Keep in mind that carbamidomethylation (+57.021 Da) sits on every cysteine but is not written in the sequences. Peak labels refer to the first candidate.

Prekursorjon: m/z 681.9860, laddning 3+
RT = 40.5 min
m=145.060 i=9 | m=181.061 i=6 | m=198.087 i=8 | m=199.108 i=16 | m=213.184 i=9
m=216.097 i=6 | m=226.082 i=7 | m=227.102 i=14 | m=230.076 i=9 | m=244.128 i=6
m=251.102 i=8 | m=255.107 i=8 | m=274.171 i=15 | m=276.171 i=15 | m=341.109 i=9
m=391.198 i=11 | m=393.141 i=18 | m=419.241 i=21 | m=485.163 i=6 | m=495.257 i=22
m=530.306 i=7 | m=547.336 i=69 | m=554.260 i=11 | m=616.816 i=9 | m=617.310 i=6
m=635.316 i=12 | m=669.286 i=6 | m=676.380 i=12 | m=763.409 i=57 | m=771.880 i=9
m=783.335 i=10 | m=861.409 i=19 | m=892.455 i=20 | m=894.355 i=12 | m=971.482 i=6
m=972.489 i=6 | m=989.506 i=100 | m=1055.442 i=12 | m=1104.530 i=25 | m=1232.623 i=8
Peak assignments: 547.336 (y4) | 274.171 (y4(2+)) | 676.380 (y5) | 763.409 (y6) | 892.455 (y7) | 989.506 (y8) | 495.257 (y8(2+)) | 1104.530 (y9) | 1232.623 (y10) | 616.816 (y10(2+)) | 771.880 (y12(2+)) | 145.060 (b2) | 1055.442 (b9) | 530.306 (y4-NH3) | 972.489 (y8-NH3) | 255.107 (b3-H2O) | 485.163 (b5-NH3) | 198.087 (int. SQ-H2O) | 199.108 (int. PE-CO) | 216.097 (int. SQ) | 227.102 (int. PE) | 230.076 (int. ND) | 244.128 (int. KD) | 276.171 (int. FK) | 391.198 (int. FKD) | 393.141 (int. NDY) | 554.260 (int. DYFK)
Proposed peptide: GSQNDYFKDPESEPFRK - 99%
Formula: C90H130N24O31 | Monoisotopic mass: 2042.9334 Da | Residues the ladder does not order: G1-S2, Q3-D5, Y6-F7, P14-K17

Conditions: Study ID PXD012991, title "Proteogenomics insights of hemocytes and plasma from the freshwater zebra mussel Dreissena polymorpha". Sample from Dreissena polymorpha. Proteolysis was carried out with trypsin. Instrument | Q Exactive.